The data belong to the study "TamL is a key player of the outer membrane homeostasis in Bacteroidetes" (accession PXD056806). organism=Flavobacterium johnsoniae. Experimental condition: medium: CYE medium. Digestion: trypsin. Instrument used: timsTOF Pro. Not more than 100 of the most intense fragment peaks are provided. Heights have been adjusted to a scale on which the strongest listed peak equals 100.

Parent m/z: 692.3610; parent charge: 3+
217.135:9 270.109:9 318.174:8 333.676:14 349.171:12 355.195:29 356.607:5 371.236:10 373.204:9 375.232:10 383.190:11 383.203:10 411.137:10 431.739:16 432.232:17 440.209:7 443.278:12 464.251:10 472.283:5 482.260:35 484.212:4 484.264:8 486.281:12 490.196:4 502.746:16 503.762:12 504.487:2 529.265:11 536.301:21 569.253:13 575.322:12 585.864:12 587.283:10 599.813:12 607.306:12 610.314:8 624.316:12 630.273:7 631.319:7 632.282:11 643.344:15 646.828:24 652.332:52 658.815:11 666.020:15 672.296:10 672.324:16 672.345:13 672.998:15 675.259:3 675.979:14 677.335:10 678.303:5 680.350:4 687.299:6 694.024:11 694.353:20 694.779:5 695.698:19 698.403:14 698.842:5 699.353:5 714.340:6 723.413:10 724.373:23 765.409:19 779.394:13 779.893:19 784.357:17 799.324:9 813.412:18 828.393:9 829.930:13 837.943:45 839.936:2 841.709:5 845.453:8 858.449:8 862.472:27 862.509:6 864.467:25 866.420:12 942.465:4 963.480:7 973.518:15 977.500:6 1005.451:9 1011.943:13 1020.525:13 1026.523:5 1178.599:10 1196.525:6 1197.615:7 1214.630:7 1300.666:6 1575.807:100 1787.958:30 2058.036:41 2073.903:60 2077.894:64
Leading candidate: EGTIVQIDKNDPIYNVEK
Confidence in the match: 99%
Molecular formula: C91H147N23O32
Intensity explained: 34%
Backbone bonds with an ion: 10 of 17
Order taken from the database: G2-T3, I7-D8, K9-N10, Y14-K18
Fragment assignments:
* 1575.807 = y(13)
* 652.332 = y(5)
* 837.943 = y(14)²⁺
* 482.260 = b(5)-H2O
* 1787.958 = y(15)
* 862.472 = y(7)
* 646.828 = b(12)-H2O²⁺
* 724.373 = y(12)²⁺
* 765.409 = y(6)
* 779.893 = y(13)-NH3²⁺
* 431.739 = y(7)²⁺
* 973.518 = y(17)²⁺
* 779.394 = y(13)-H2O²⁺
* 607.306 = b(11)²⁺
* 383.190 = b(4)-H2O
* 723.413 = b(7)-H2O
* 270.109 = b(3)-H2O
* 845.453 = y(7)-NH3
* 484.264 = b(9)-NH3²⁺
* 610.314 = y(10)²⁺
* 977.500 = y(8)